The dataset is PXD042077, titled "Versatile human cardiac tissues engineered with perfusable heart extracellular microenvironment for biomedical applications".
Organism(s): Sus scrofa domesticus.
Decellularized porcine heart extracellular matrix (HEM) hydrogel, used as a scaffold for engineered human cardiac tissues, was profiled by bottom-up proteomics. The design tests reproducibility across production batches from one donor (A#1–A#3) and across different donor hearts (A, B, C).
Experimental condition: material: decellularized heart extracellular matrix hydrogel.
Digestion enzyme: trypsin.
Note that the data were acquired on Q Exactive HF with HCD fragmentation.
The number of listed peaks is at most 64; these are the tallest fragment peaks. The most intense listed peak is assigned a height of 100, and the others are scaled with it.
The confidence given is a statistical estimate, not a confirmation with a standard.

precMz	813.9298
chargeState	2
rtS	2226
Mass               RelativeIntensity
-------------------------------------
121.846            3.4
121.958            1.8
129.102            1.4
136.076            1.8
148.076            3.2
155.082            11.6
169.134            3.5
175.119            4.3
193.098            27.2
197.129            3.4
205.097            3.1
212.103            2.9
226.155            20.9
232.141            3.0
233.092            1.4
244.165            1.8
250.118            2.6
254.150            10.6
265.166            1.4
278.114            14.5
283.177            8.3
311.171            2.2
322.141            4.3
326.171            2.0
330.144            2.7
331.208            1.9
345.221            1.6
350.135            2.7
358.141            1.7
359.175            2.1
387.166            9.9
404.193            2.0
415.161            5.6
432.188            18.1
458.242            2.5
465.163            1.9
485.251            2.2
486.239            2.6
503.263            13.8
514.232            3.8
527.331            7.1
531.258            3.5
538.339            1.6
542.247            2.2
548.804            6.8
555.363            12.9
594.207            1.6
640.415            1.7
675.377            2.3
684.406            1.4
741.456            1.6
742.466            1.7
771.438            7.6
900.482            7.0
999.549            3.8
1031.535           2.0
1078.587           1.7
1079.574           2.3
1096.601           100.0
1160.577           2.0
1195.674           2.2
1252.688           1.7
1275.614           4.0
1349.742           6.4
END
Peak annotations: 175.119 (y1); 345.221 (y3); 555.363 (y5); 684.406 (y6); 771.438 (y7); 900.482 (y8); 999.549 (y9); 1096.601 (y10); 548.804 (y10++); 1195.674 (y11); 1252.688 (y12); 1349.742 (y13); 675.377 (y13++); 278.114 (b2); 432.188 (b4); 531.258 (b5); 538.339 (y5-NH3); 1078.587 (y10-H2O); 1079.574 (y10-NH3); 193.098 (a1); 250.118 (a2); 404.193 (a4); 503.263 (a5); 155.082 (internal GP); 169.134 (internal VP-CO); 197.129 (internal VP); 212.103 (internal GPG); 254.150 (internal PGV); 311.171 (internal GPGV); 326.171 (internal PVE); 542.247 (internal PVESE); 136.076 (immonium Y)
Top hit: [Carbamidomethyl]-YGPGVPVESEPIVAR
Probability correct: 0.65
Runners-up: none
Measured neutral mass: 1625.845 Da